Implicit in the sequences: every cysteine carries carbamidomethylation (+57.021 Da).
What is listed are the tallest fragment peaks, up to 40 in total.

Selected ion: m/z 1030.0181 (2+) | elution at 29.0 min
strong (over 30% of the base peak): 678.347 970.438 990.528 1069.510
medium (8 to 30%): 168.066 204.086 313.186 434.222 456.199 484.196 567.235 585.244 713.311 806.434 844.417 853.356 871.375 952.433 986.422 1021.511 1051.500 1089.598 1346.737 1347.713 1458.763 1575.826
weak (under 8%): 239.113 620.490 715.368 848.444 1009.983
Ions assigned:
TH internal: 239.113
PSK internal: 313.186
y4: 434.222
a4: 456.199
b4: 484.196
b5-H2O: 567.235
b5: 585.244
y6: 678.347
b6: 713.311
y7: 806.434
y16-NH3++: 848.444
b8-H2O: 853.356
b8: 871.375
b9-H2O: 952.433
b9: 970.438
y9: 990.528
precursor-NH3++: 1021.511
b10-H2O: 1051.500
b10: 1069.510
y10: 1089.598
y13: 1346.737
y15: 1575.826
Best hit: (+43.01)-MATHTQGTVVPSKPFSAEK
Confidence: fairly confident, 85%
Alternative assignments: -
Chemical formula: C89H143N25O29S; Mass error: +0.6 ppm; Share of listed intensity explained: 87%; Bonds covered: 9 of 18; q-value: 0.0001

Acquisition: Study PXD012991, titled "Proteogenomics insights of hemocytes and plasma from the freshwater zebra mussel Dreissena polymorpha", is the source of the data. Species of origin: Dreissena polymorpha. Digestion enzyme: trypsin. The spectra were recorded on Q Exactive.